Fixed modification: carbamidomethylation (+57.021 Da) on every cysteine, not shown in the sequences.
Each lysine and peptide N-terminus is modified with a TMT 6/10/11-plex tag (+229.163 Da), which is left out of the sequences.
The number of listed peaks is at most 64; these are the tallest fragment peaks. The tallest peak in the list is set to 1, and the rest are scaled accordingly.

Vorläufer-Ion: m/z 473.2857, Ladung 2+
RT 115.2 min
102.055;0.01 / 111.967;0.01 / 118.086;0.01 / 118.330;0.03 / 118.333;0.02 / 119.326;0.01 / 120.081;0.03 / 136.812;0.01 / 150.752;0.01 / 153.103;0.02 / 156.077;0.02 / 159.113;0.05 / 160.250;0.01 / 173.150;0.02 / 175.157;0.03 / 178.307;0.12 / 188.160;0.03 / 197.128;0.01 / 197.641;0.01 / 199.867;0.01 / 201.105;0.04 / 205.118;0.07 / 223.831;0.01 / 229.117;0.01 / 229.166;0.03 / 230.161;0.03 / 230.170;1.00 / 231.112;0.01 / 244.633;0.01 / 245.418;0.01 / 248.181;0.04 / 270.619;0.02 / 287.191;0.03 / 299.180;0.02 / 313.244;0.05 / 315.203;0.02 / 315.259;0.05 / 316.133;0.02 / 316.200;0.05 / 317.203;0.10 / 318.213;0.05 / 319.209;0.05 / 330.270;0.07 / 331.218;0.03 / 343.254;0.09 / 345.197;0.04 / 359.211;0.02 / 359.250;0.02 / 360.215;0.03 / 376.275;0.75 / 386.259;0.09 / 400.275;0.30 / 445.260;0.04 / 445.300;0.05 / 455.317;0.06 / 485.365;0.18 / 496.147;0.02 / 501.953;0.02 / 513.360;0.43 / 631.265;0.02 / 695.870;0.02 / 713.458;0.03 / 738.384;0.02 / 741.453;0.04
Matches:
  LGIPMSV (confidence 0.90)
Formula: C40[13C]4H77N8[15N]O11S
Calculated monoisotopic mass: 944.5568 Da
Mass error: +0.1 ppm
Bond coverage: 5 of 6
Protein: Glycerol-3-phosphate dehydrogenase [NAD(+)], cytoplasmic (Gpd1, P13707)
Location: 140-146
Species: Mus musculus
Observed mass: 944.557 Da
Order not shown by the fragments: P4-M5
Peak assignments:
y(1) +V: 118.09
y(2) +S: 205.12
b(1) +L: 343.25
b(2) +G: 400.28
b(3) +I: 513.36
b(5) +PM: 741.45
a(1): 315.26
a(3): 485.37
a(5): 713.46
int PMS: 316.13
tag ion: 230.17

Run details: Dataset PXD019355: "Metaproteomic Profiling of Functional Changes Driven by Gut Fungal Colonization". This sample is of Mus musculus origin. Jejunal tissue lysed by bead-beating, trypsin digested, TMT 6-plex labelled, C18 nanoLC 120 min gradient, Orbitrap Fusion Lumos with MS2 and MS3 (SPS) acquisition. Experimental condition: material: jejunal tissue. Digestion protease: trypsin. The peptide ions were fragmented by HCD; the mass spectrometer was Orbitrap Fusion Lumos.